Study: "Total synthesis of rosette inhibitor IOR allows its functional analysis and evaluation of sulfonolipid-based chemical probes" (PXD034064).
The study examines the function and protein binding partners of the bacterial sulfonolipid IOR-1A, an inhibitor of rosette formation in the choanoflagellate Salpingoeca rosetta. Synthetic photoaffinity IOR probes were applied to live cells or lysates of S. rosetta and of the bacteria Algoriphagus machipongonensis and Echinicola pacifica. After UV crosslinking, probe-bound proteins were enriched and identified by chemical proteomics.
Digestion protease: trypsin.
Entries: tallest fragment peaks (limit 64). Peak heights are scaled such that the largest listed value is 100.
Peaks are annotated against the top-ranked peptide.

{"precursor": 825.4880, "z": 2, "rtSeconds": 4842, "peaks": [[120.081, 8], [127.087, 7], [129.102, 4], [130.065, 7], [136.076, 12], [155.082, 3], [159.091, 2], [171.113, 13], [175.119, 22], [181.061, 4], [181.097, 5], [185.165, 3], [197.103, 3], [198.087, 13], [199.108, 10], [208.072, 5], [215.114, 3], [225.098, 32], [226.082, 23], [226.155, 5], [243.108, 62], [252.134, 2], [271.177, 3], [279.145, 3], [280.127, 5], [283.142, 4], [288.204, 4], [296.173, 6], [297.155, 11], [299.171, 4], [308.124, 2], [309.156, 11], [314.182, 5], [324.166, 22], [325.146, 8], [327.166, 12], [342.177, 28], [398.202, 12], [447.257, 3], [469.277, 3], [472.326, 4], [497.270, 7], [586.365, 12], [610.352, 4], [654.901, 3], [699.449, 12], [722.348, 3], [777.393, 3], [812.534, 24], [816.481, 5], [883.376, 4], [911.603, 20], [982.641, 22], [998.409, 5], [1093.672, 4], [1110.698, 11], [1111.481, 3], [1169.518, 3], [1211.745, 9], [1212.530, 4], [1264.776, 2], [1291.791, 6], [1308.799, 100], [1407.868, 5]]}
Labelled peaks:
y1 +R: 175.119
y2 +L: 288.204
y4 +AL: 472.326
y5 +N: 586.365
y6 +I: 699.449
y7 +L: 812.534
y8 +V: 911.603
y9 +A: 982.641
y10 +Q: 1110.698
y11 +T: 1211.745
y12 +P: 1308.799
y12^2: 654.901
y13 +V: 1407.868
b2 +QN: 243.108
b3 +V: 342.177
y2-NH3: 271.177
y10-NH3: 1093.672
b2-H2O: 225.098
b2-NH3: 226.082
b3-H2O: 324.166
b3-NH3: 325.146
b7-NH3: 722.348
a2: 215.114
a3: 314.182
p-H2O^2: 816.481
internal-AV: 171.113
internal-PT-H2O: 181.097
internal-PT: 199.108
internal-QAV: 299.171
internal-PTQ-H2O: 309.156
internal-PTQ: 327.166
internal-PTQA: 398.202
internal-PTQAV: 497.270
internal-PTQAVL: 610.352
Rank 1: QNVPTQAVLINALLR
Probability correct: 0.99
Could also be: none
PTMs: none
Elemental formula: C73H128N22O21
Theoretical neutral mass: 1648.9624 Da
Share of listed intensity explained: 78%
Cleavages seen: 12 of 14
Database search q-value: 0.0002
Protein: Proteasome 26S non-ATPase subunit 3 (PTSG_02100, F2U2M6)
Organism: Salpingoeca rosetta
Neutral mass: 1648.961 Da